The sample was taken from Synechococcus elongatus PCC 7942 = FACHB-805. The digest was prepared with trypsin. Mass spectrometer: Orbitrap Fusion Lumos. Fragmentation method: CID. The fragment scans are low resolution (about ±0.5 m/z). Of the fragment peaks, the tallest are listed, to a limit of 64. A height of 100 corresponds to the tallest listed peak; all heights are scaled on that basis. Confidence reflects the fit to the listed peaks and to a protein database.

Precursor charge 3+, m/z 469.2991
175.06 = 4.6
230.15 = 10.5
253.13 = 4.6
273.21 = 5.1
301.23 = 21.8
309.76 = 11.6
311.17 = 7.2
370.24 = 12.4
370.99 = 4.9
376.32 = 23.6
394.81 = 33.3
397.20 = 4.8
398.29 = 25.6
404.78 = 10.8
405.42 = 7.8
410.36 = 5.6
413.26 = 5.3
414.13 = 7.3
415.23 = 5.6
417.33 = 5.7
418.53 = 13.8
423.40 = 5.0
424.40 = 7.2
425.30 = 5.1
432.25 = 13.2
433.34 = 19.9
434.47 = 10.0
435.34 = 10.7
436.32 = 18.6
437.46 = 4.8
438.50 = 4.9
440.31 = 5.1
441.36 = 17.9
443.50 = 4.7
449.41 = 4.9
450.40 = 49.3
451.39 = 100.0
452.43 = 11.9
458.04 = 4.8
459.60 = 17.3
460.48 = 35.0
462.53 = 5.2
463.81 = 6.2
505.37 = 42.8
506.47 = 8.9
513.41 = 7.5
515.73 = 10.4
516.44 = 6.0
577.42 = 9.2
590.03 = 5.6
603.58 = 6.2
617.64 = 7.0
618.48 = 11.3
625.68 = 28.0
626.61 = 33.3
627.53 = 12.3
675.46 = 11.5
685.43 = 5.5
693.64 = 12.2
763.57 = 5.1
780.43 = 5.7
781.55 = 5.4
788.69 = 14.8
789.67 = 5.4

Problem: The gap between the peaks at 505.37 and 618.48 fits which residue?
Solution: The gap is 113.11, which matches leucine or isoleucine (L/I), residue mass 113.08.

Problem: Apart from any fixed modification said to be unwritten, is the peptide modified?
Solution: Yes. To report: a TMT 6/10/11-plex tag on the N-terminus and a TMT 6/10/11-plex tag on K8.

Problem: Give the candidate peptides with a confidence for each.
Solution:
  (tmt)-FLANILEK(tmt) - 0.99

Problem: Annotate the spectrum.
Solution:
309.76 → y3(2+)
376.32 → y1
394.81 → b5(2+)
423.40 → y5(2+)
451.39 → b6(2+)
505.37 → y2
506.47 → y2 isotope
515.73 → b7(2+) or y7(2+)
618.48 → y3
675.46 → b4

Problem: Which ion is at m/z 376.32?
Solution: The signal at m/z 376.32 is annotated y1: the last residue (K), charge 1+.

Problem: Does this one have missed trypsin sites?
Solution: The peptide contains none.

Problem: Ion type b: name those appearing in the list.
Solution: b4, b5 and b6.